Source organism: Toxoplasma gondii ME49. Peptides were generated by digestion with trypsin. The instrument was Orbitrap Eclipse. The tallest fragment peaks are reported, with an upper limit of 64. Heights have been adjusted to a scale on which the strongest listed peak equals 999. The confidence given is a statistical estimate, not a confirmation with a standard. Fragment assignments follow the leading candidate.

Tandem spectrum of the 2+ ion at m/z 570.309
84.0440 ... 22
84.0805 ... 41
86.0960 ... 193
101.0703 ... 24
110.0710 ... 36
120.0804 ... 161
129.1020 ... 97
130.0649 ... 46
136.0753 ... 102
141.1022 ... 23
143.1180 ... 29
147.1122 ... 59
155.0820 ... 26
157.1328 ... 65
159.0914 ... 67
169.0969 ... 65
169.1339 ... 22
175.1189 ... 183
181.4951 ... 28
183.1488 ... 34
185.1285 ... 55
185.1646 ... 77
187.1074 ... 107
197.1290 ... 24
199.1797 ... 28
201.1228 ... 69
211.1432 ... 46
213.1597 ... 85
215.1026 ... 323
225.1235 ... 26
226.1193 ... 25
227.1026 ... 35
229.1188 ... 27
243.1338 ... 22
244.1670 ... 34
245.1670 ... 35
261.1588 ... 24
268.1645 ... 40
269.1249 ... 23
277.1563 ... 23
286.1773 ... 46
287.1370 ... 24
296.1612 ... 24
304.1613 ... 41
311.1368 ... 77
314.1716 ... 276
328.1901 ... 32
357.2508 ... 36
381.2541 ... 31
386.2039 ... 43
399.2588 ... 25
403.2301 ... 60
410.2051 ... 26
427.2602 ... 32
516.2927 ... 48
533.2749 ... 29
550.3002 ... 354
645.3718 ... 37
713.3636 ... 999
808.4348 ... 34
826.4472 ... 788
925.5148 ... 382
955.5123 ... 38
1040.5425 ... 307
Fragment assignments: y1 +R at 175.12; y2 +E at 304.16; y3 +V at 403.23; y4 +F at 550.30; y5 +Y at 713.36; y6 +L at 826.45; y7 +V at 925.51; y8 +D at 1040.54; b2 +VD at 215.10; b3 +V at 314.17; b4 +L at 427.26; y2-NH3 at 287.14; y3-NH3 at 386.20; y4-NH3 at 533.27; y6-H2O at 808.43; b3-H2O at 296.16; a2 at 187.11; a3 at 286.18; a4 at 399.26; int VL-CO at 185.16; int VE-CO at 201.12; int VL at 213.16; int VE at 229.12; int LY at 277.16; int YF at 311.14; int DVL at 328.19; int YFV at 410.21; immonium E-H2O at 84.04; immonium L/I at 86.10; immonium F at 120.08; immonium Y at 136.08
Assignment: VDVLYFVER (99%)
Chemical formula: C54H82N12O15 | Matched intensity: 80% | Backbone bonds with an ion: 8 of 8 | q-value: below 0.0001 | Protein: Cyclic nucleotide-binding domain-containing protein (TGME49_295850, A0A125YQM1) | Residues the ladder does not order: none